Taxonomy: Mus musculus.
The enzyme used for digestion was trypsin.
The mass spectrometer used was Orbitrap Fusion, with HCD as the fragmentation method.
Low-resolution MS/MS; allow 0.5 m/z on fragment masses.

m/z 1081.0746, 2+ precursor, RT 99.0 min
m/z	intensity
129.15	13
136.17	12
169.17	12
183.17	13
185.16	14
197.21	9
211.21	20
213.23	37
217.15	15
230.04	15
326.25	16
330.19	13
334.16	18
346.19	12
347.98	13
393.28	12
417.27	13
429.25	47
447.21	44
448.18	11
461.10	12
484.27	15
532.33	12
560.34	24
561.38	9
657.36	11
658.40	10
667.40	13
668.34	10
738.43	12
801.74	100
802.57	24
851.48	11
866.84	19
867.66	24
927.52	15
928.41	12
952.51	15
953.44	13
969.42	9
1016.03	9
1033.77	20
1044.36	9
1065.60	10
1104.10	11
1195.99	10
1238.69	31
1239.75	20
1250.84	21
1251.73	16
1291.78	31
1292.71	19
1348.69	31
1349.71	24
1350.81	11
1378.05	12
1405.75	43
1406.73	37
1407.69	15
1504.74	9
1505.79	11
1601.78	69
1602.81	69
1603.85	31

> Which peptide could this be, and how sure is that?
VLICMPVGGPELTLASYAAQK - near certain

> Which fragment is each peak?
129.15 y(1)-18 | 136.17 Y immonium | 185.16 a(2) | 213.23 b(2) | 326.25 b(3) | 346.19 y(3) | 417.27 y(4) | 429.25 b(4) | 532.33 a(5) | 560.34 b(5) | 561.38 b(5)+i | 657.36 b(6) | 667.40 y(6) | 738.43 y(7) or b(7)-18 | 801.74 y(16)(2+) | 851.48 y(8) | 952.51 y(9) | 1065.60 y(10) | 1291.78 y(12) | 1348.69 y(13) | 1349.71 y(13)+i | 1405.75 y(14) | 1406.73 y(14)+i | 1504.74 y(15) | 1505.79 y(15)+i | 1601.78 y(16) | 1602.81 y(16)+i

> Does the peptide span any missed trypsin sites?
No, none.

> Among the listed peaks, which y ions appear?
y3, y4, y6, y8, y9, y10, y12, y13, y14, y15 and y16.